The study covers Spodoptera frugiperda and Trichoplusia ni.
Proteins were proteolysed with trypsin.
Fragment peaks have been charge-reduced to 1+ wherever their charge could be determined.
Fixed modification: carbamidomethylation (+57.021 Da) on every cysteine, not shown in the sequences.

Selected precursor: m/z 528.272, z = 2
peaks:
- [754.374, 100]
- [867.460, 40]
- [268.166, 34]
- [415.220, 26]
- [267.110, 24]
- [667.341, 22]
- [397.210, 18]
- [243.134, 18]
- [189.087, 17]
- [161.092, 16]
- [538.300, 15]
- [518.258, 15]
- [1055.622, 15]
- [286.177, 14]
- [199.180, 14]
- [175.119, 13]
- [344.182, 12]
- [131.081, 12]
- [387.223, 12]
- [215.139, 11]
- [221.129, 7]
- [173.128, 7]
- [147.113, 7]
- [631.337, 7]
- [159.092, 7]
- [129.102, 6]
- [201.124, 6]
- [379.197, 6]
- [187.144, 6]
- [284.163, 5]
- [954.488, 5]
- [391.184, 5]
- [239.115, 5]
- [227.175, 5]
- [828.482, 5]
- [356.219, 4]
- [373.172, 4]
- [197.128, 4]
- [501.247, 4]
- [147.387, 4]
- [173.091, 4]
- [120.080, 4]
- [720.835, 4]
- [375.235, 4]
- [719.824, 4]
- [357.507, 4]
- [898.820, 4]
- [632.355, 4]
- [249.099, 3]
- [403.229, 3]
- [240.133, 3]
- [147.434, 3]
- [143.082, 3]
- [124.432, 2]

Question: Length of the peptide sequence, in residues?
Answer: The peptide has 9 residues.

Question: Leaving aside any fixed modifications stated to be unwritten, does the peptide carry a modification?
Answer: The answer is no.

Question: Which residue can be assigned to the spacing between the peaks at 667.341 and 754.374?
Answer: gap=87.033; residue=serine (S); residue mass=87.032

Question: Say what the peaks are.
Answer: 175.119 y1 +R | 375.235 y3 +IS | 538.300 y4 +Y | 667.341 y5 +E | 754.374 y6 +S | 867.460 y7 +L | 954.488 y8 +S | 189.087 b2 +TS | 284.163 b3-18 | 161.092 a2

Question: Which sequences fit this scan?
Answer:
- TSLSEYISR, very strong, 99%

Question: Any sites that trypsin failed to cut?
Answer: No site was missed.